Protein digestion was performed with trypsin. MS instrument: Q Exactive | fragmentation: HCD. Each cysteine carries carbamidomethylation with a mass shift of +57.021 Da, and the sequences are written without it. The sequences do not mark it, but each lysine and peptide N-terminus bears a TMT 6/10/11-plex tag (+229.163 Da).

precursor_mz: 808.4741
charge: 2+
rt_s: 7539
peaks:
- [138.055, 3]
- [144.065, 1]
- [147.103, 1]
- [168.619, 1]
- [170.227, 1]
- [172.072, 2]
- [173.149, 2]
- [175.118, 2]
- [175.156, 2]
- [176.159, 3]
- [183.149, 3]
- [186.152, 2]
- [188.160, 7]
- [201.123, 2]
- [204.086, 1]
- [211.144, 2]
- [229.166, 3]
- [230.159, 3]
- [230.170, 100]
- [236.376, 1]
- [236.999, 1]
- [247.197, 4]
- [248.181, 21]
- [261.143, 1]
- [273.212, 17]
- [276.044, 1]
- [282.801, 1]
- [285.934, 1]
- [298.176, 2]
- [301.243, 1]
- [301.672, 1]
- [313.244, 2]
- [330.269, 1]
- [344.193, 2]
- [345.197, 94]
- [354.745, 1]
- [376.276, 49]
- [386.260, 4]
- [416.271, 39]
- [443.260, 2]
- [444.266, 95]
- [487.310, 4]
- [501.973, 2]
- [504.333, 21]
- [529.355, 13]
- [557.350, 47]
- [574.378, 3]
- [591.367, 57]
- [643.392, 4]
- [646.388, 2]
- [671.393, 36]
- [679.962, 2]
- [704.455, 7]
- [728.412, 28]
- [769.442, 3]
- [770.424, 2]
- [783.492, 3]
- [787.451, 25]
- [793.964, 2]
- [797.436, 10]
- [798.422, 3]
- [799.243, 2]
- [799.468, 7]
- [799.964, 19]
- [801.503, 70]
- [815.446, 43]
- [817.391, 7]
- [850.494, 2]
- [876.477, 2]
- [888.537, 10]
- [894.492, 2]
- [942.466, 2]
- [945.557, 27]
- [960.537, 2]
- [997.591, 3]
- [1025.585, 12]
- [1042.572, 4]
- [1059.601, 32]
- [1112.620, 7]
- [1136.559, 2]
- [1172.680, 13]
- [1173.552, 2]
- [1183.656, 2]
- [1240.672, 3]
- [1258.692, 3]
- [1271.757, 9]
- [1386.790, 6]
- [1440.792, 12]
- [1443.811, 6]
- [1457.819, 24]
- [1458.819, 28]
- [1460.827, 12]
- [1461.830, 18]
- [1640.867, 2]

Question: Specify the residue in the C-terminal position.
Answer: The residue is lysine (K).

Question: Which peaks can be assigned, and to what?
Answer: int NG (172.072), int PI-CO (183.149), int IS (201.123), int PI (211.144), intact tag (230.170), int SPI (298.176), b1 (345.197), y1 (376.276), a2 (416.271), b2 (444.266), y2-NH3 (487.310), y2 (504.333), a3 (529.355), b3 (557.350), y3 (591.367), b4 (671.393), y4 (704.455), b5 (728.412), y5-H2O (783.492), a6 (787.451), b6-H2O (797.436), b6-NH3 (798.422), parent-H2O++ (799.468), parent-NH3++ (799.964), y5 (801.503), b6 (815.446), y6 (888.537), b7-H2O (894.492), y7 (945.557), a8 (997.591), b8 (1025.585), y8-NH3 (1042.572), y8 (1059.601), b9 (1112.620), y9 (1172.680), b10 (1240.672), y10 (1271.757)

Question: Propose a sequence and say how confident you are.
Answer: DVINGSPISQK, 0.99

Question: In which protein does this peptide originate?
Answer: Complement factor H (CFH, P08603), residues 214 to 224.

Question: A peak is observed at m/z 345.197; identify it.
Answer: mz=345.197; ion=b1; description=the first residue (D), charge 1+